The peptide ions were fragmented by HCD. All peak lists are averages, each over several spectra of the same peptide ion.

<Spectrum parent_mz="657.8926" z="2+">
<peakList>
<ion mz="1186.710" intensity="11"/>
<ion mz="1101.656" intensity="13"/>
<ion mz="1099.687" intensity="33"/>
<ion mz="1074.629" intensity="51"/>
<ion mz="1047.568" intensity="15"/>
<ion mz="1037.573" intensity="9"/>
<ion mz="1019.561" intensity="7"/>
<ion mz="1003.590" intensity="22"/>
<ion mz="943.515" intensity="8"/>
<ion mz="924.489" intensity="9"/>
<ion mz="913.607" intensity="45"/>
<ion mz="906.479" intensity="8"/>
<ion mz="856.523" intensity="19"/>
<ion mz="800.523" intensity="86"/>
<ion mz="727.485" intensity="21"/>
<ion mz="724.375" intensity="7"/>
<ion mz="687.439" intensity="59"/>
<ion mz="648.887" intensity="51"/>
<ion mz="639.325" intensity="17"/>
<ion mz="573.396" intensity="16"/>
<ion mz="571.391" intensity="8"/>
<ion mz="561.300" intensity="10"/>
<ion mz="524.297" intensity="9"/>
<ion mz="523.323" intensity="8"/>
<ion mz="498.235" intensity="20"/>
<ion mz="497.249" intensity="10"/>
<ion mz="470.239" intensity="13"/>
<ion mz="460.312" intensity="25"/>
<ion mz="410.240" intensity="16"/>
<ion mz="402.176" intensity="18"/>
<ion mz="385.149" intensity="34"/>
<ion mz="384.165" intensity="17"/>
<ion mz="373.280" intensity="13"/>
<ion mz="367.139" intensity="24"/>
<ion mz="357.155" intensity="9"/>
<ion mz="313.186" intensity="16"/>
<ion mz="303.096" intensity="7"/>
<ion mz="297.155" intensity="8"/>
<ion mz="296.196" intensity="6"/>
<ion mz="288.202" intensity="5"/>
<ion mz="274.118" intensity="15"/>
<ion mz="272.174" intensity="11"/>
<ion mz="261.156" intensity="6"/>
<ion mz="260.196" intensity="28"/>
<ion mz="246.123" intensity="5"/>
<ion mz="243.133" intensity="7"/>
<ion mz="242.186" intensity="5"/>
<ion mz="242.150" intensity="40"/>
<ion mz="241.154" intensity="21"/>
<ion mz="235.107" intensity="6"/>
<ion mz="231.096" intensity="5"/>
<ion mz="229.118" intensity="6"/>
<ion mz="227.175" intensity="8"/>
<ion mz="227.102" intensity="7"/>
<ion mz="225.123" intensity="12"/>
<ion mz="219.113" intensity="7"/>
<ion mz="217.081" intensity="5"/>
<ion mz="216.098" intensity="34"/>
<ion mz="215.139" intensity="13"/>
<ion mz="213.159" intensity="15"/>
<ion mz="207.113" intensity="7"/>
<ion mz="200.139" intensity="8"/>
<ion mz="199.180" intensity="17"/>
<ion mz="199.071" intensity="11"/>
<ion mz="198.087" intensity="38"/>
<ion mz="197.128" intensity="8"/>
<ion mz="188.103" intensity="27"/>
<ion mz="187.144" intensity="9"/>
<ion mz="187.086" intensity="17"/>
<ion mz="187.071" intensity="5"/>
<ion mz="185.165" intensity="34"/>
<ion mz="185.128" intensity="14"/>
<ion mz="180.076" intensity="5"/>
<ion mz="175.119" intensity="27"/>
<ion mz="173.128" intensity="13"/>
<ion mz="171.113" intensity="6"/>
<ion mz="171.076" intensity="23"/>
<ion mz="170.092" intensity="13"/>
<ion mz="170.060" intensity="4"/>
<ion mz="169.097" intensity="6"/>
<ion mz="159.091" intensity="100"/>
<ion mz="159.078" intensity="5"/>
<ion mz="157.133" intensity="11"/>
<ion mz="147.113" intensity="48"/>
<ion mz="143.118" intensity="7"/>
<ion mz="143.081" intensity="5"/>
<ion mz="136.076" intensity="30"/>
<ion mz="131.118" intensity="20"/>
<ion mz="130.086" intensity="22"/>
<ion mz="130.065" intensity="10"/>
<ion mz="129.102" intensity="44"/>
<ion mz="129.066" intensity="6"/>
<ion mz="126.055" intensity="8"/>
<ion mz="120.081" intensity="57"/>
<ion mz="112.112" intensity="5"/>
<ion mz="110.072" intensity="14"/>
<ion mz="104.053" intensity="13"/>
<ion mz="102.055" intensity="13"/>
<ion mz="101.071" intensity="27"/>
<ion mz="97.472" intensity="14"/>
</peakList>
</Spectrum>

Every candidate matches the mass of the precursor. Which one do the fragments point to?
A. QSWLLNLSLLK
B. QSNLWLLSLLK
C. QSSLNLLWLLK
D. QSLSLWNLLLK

The peptide is QSWLLNLSLLK (A). Count of matched b and y ions: 12 for A, 8 for B, 6 for C and 6 for D.

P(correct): 0.99
Assigned peaks:
m/z 101.071: a1
m/z 129.102: y1-H2O
m/z 130.086: y1-NH3
m/z 147.113: y1
m/z 159.091: imm(W)
m/z 188.103: a2
m/z 198.087: b2-H2O
m/z 199.071: b2-NH3
m/z 199.180: int. LL-CO
m/z 216.098: b2
m/z 227.175: int. LL
m/z 242.186: y2-H2O
m/z 246.123: int. SW-CO
m/z 260.196: y2
m/z 274.118: int. SW
m/z 373.280: y3
m/z 384.165: b3-H2O
m/z 385.149: b3-NH3
m/z 402.176: b3
m/z 460.312: y4
m/z 497.249: b4-H2O
m/z 498.235: b4-NH3
m/z 573.396: y5
m/z 648.887: precursor-H2O++
m/z 687.439: y6
m/z 724.375: b6-H2O
m/z 800.523: y7
m/z 913.607: y8
m/z 924.489: b8-H2O
m/z 1037.573: b9-H2O
m/z 1099.687: y9
m/z 1186.710: y10